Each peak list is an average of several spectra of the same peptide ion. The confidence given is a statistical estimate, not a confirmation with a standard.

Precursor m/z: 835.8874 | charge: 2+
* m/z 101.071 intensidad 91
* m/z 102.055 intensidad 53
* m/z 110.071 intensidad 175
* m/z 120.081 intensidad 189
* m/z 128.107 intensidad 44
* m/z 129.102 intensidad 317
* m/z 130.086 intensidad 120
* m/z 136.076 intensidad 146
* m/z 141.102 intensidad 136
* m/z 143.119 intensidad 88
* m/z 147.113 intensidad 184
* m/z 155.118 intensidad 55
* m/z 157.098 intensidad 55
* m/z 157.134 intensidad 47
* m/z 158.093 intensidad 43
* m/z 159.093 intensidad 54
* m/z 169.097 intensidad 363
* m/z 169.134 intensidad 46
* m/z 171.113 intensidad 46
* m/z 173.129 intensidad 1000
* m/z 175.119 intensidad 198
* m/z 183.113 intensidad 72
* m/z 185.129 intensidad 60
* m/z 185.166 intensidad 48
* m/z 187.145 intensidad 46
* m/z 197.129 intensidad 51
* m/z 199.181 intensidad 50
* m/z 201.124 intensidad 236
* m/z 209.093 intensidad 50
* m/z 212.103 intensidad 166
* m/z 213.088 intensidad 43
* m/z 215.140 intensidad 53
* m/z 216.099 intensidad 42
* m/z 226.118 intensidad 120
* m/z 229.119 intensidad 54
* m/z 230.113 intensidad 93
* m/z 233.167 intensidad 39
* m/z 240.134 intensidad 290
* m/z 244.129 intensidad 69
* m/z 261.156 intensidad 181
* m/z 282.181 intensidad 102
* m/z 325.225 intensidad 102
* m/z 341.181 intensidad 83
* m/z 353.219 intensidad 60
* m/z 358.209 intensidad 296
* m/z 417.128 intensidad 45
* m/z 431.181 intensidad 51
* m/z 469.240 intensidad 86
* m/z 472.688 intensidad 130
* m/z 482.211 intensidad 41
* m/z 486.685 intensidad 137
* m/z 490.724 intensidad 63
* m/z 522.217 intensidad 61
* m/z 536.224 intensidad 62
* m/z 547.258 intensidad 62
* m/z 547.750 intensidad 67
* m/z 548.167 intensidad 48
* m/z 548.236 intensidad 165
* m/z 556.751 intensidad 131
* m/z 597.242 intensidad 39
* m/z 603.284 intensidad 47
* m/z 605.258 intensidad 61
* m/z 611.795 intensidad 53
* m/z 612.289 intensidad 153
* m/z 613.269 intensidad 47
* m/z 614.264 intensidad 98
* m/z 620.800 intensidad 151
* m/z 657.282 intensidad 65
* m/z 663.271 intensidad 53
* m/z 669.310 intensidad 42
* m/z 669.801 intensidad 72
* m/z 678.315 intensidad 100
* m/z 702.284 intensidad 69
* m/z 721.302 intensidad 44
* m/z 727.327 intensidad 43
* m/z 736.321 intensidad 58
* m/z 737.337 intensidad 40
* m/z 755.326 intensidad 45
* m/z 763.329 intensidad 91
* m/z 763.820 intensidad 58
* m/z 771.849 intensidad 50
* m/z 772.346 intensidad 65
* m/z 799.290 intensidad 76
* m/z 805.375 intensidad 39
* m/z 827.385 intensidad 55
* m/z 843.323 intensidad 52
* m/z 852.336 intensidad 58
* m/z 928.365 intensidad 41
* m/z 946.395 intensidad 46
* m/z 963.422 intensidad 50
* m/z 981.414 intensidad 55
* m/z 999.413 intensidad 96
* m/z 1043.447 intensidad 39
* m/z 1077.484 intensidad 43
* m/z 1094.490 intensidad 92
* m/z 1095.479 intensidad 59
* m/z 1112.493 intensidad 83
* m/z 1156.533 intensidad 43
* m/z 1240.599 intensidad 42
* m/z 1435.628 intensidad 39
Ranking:
1) TVDDFINEVIEPNK with a potassium ion in place of a proton (+37.956 Da) (unlocalised) (confident)
Protein match: Uncharacterized protein YggL (yggL, P38521) | Residues: 41-54 | Protein's organism: Escherichia coli
Annotated peaks: 102.06 = immonium E, 120.08 = immonium F, 129.10 = y1-H2O, 130.09 = y1-NH3, 147.11 = y1, 173.13 = a2, 183.11 = b2-H2O, 201.12 = b2, 244.13 = y2-NH3, 261.16 = y2, 341.18 = y3-NH3, 358.21 = y3, 431.18 = b4, 482.21 = y8-NH3²⁺, 490.72 = y8²⁺, 611.80 = y10-H2O²⁺, 612.29 = y10-NH3²⁺, 620.80 = y10²⁺, 669.31 = y11-H2O²⁺, 669.80 = y11-NH3²⁺, 678.32 = y11²⁺, 727.33 = y12-NH3²⁺, 805.38 = b7, 827.39 = p-NH3²⁺, 963.42 = y8-NH3, 1240.60 = y10

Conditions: In terms of species, the sample is from Escherichia coli. Fragmentation technique: HCD.